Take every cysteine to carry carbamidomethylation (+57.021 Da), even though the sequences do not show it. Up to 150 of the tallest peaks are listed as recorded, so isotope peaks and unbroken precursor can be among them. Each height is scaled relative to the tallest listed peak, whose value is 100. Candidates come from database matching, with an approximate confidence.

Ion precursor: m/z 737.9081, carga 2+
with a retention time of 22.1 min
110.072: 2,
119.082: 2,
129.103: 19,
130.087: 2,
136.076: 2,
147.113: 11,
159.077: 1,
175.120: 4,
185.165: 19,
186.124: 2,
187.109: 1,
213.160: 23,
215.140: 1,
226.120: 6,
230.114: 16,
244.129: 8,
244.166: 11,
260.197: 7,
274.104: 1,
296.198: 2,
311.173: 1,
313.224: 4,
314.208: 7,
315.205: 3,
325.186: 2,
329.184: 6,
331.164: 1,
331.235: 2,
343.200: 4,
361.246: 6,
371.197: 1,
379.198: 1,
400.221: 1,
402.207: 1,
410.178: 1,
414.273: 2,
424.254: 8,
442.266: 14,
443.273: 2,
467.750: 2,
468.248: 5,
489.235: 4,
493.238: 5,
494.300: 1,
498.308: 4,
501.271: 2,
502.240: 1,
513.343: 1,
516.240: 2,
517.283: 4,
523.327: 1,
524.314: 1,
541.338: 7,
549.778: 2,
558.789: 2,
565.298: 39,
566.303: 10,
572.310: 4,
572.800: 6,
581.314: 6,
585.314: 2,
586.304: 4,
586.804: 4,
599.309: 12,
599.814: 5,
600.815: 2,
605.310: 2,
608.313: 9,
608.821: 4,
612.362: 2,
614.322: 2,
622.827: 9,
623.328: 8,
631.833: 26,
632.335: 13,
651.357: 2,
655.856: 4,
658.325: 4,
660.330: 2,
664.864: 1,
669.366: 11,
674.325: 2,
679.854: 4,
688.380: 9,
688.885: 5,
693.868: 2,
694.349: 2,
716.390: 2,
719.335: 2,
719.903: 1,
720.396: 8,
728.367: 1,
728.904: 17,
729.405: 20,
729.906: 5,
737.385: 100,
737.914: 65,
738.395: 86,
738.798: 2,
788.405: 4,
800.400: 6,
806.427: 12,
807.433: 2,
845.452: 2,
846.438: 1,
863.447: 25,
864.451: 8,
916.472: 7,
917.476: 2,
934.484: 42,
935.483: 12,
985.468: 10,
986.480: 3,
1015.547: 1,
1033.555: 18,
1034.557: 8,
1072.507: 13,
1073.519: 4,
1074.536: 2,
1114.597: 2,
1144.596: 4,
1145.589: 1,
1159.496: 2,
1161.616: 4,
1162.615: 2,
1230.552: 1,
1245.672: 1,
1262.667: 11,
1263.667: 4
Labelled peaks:
147.11 y1
260.20 y2
361.25 y3
498.31 y4
669.37 y6
806.43 y7
863.45 y8
934.48 y9
467.75 y9++
1033.56 y10
517.28 y10++
1161.62 y11
581.31 y11++
1262.67 y12
631.83 y12++
688.38 y13++
213.16 b2
314.21 b3
442.27 b4
541.34 b5
612.36 b6
1114.60 b11
608.31 b12++
664.86 b13++
129.10 y1-H2O
130.09 y1-NH3
651.36 y6-H2O
788.41 y7-H2O
916.47 y9-H2O
1015.55 y10-H2O
1144.60 y11-NH3
572.31 y11-H2O++
572.80 y11-NH3++
622.83 y12-H2O++
679.85 y13-NH3++
296.20 b3-H2O
424.25 b4-H2O
523.33 b5-H2O
524.31 b5-NH3
845.45 b9-H2O
846.44 b9-NH3
599.31 b12-H2O++
655.86 b13-H2O++
185.17 a2
414.27 a4
513.34 a5
728.90 prec-H2O++
729.41 prec-NH3++
737.91 prec++
215.14 internal LT
230.11 internal TQ
311.17 internal TQV-H2O
325.19 internal LTQ-H2O
329.18 internal TQV
343.20 internal LTQ
400.22 internal TQVA
410.18 internal GNHT
110.07 Imm-H
443.27 b4 isotope
599.81 b12-H2O++ isotope
623.33 y12-H2O++ isotope
632.34 y12++ isotope
688.89 y13++ isotope
729.91 prec-NH3++ isotope
807.43 y7 isotope
864.45 y8 isotope
917.48 y9-H2O isotope
935.48 y9 isotope
1034.56 y10 isotope
1145.59 y11-NH3 isotope
1162.62 y11 isotope
1263.67 y12 isotope
Matches: {"VLTQVAGHGNHTIK": "99%"}
Monoisotopic mass: 1473.8052 Da
Error: -2.4 ppm
Bond coverage: 12 of 13
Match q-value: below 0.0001

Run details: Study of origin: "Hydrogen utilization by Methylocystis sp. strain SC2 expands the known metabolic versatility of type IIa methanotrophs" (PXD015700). The sample material stems from Methylocystis hydrogenophila. Proteolysis: trypsin. Mass spectrometer: Q Exactive.